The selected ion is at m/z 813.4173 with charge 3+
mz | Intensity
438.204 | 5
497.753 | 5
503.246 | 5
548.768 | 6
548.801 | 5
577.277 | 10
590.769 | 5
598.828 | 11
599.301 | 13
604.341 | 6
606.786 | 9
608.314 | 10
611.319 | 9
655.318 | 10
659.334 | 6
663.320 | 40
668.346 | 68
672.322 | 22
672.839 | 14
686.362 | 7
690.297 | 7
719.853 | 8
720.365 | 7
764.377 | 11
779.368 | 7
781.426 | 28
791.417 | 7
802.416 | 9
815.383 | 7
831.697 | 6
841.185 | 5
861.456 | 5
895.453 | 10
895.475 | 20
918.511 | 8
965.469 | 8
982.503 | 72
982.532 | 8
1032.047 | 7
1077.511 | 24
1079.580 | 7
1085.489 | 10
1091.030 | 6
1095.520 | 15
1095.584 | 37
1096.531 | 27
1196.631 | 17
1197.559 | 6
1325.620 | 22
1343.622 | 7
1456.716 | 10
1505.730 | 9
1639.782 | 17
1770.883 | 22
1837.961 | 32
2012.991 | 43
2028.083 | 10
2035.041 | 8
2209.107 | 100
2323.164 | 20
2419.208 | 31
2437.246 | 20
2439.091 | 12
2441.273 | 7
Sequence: LQPHEFQGGTFTISNLGM(+15.99)FGIK [highly likely]
Modified residues: oxidation on M18; Formula: C111H168N28O32S; Monoisotopic mass: 2437.2100 Da; Explained intensity: 45%; Bond coverage: 8 of 21; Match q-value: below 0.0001; From protein: Dihydrolipoyllysine-residue acetyltransferase component of pyruvate dehydrogenase complex, mitochondrial (DLAT, P10515); Protein's organism: Homo sapiens; Precursor neutral mass: 2437.230 Da; Residues the ladder does not order: L1-T10, M18-K22
Annotated peaks: 598.828 -> y11(2+); 604.341 -> y6-CH4SO; 611.319 -> y5; 663.320 -> b12-H2O(2+); 668.346 -> y6; 672.322 -> b12(2+); 719.853 -> b13-H2O(2+); 781.426 -> y7; 895.475 -> y8; 965.469 -> y9-NH3; 982.503 -> y9; 1077.511 -> b10-H2O; 1095.520 -> b10; 1095.584 -> y10; 1196.631 -> y11; 1325.620 -> b12-H2O; 1343.622 -> b12; 1456.716 -> b13; 1639.782 -> b15-H2O; 1770.883 -> b16

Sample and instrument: The sample analysed here came from Homo sapiens. Conditions of this sample: material: cerebral cortex; clinical group: Alzheimer disease; extract: sarkosyl-insoluble fraction. Enzyme: trypsin. MS/MS acquired on timsTOF Pro.